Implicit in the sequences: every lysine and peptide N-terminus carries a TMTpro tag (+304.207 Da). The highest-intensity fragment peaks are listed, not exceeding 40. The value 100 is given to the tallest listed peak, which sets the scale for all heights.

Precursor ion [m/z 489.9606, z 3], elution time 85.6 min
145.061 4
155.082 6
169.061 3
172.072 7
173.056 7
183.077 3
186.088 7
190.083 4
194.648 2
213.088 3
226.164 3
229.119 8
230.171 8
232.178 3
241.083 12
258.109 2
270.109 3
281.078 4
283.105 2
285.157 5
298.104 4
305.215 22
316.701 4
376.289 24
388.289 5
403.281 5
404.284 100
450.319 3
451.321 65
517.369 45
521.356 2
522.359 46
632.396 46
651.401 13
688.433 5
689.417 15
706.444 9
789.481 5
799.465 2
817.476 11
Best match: VLDGQEAK (confidence 99%)
PTMs: only the fixed ones
Calculated monoisotopic mass: 1466.8590 Da
Precursor mass error: +0.7 ppm
Explained intensity: 81%
Bonds covered: 7 of 7
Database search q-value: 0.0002
Protein's organism: Mus musculus
Measured neutral mass: 1466.860 Da
Stretches of unproven order: none
Fragment matches: 145.061 = int. DG-CO, 173.056 = int. DG, 186.088 = int. GQ, 226.164 = y1²⁺, 229.119 = int. LD, 258.109 = int. QE, 305.215 = cleaved tag, 376.289 = a1, 404.284 = b1, 451.321 = y1, 517.369 = b2, 522.359 = y2, 632.396 = b3, 651.401 = y3, 689.417 = b4, 789.481 = a5, 799.465 = b5-H2O, 817.476 = b5

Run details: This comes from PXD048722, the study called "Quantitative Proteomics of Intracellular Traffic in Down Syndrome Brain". organism=Mus musculus. Conditions of this sample: strain: Ts65Dn x B6C3F1 offspring; material: cerebral cortex synaptic fraction; extract: Triton-insoluble synaptic fraction. Proteins were cut into peptides with trypsin. Measured on Orbitrap Fusion.